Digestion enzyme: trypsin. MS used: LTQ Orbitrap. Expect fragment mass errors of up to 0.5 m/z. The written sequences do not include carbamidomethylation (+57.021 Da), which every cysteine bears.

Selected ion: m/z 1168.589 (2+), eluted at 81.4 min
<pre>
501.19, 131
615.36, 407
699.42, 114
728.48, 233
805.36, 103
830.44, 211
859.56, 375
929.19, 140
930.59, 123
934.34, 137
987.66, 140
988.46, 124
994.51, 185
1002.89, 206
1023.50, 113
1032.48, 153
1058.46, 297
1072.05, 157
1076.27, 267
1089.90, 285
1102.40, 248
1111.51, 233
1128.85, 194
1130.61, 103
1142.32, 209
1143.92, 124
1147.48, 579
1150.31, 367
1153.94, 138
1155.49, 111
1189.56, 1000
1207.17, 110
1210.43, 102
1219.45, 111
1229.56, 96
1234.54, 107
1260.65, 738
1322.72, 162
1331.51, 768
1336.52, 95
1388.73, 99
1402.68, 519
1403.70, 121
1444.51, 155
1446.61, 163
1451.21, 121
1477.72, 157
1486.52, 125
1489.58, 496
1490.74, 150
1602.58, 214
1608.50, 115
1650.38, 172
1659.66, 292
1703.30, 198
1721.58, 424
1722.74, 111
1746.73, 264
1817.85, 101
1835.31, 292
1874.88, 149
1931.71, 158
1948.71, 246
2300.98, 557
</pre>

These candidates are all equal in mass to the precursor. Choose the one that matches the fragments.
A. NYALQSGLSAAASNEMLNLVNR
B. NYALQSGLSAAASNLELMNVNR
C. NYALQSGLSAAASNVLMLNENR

Final answer: A, NYALQSGLSAAASNEMLNLVNR. Per candidate, the matched b and y ions number 26 for A, 20 for B and 18 for C.

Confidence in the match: 99%
Fragment annotation: 501.19 [y4+]; 615.36 [y5+]; 728.48 [y6+]; 830.44 [y16++ or b8-NH3+]; 859.56 [y7+]; 934.34 [b9+]; 994.51 [y19++]; 1058.46 [b11-H2O+]; 1076.27 [b11+]; 1102.40 [y9+]; 1111.51 [y21++]; 1147.48 [b12+]; 1189.56 [y10+]; 1234.54 [b13+]; 1260.65 [y11+]; 1331.51 [y12+]; 1402.68 [y13+]; 1403.70 [y13+ isotope]; 1477.72 [b15+]; 1489.58 [y14+]; 1490.74 [y14+ isotope]; 1602.58 [y15+]; 1608.50 [b16+]; 1659.66 [y16+]; 1721.58 [b17+]; 1722.74 [b17+ isotope]; 1746.73 [y17+]; 1817.85 [b18-H2O+]; 1874.88 [y18+]; 1931.71 [b19-NH3+]; 1948.71 [b19+]